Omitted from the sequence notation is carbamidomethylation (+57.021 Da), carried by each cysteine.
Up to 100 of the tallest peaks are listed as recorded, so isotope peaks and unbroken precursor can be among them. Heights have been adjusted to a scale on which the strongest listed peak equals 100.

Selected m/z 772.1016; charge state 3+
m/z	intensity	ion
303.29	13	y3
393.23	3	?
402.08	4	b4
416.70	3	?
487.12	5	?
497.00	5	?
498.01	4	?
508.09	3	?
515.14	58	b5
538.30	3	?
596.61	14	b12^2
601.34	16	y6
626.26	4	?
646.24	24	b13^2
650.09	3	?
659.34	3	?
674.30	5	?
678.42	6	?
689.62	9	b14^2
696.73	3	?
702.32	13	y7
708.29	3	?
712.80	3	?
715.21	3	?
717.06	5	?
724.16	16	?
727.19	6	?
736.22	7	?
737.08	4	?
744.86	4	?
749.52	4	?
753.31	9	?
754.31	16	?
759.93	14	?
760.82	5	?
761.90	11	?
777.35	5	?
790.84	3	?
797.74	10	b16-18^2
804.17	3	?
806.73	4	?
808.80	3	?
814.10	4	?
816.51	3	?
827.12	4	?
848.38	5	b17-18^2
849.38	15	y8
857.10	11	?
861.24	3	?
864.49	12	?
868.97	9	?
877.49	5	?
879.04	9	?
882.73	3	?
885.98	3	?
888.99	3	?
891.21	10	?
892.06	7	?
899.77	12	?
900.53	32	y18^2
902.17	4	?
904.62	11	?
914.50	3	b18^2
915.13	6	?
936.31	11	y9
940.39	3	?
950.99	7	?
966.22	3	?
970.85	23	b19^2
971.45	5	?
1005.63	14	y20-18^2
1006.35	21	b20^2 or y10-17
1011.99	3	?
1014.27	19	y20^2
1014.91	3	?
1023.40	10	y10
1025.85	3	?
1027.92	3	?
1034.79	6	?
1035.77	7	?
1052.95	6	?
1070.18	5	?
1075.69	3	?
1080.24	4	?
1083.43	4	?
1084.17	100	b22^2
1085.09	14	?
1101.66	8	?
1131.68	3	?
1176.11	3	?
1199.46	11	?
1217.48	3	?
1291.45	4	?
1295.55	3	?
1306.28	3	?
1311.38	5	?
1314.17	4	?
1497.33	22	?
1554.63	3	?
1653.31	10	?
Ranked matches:
1. TGQDIPPAVIEAVSSFTNLAGVK | 99%
Modifications: none; Elemental formula: C103H168N26O34; Calculated mass: 2313.2216 Da; Precursor mass error: +26.5 ppm; Matched intensity: 48%; Bonds covered: 13 of 22; Precursor neutral mass: 2313.283 Da

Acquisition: Sample from Oryza sativa. Conditions of this sample: material: undifferentiated cultured cells; extract: tryptic digest; fraction: SCX fraction 5. The protein sample was treated with trypsin for digestion. Instrument: LTQ Orbitrap. Fragment m/z values are accurate only to about 0.5.